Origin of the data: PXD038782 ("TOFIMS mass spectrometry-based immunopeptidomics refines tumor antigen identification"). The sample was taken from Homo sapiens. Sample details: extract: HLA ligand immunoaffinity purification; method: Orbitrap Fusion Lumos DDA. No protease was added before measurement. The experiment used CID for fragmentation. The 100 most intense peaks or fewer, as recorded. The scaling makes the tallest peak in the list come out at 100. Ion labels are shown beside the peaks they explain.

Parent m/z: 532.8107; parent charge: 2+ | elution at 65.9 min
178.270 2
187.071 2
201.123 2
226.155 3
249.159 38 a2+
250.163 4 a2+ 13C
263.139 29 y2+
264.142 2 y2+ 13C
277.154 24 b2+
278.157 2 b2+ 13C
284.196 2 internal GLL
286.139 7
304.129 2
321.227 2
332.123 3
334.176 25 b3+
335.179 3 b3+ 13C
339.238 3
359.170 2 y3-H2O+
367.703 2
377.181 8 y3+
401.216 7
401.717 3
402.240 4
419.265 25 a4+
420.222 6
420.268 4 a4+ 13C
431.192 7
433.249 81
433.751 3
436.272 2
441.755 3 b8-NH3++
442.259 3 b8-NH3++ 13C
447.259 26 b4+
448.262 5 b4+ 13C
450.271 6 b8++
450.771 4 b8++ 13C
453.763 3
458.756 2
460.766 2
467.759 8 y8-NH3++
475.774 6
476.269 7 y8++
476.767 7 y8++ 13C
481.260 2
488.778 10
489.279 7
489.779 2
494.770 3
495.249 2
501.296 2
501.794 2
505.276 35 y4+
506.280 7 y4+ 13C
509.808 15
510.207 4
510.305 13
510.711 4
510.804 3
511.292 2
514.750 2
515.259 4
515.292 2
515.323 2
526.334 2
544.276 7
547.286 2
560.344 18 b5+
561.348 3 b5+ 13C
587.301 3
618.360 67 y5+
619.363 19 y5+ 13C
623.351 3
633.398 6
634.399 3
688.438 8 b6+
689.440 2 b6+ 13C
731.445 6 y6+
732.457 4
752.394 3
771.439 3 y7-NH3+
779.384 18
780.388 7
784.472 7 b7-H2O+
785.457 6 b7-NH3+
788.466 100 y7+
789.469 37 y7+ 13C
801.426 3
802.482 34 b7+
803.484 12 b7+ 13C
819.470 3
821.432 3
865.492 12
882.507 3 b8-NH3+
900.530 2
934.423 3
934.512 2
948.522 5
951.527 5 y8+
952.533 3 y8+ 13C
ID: IYGLLKNPF
Confidence: confident
PTMs: none; Bond coverage: 8 of 8; Neutral mass: 1063.607 Da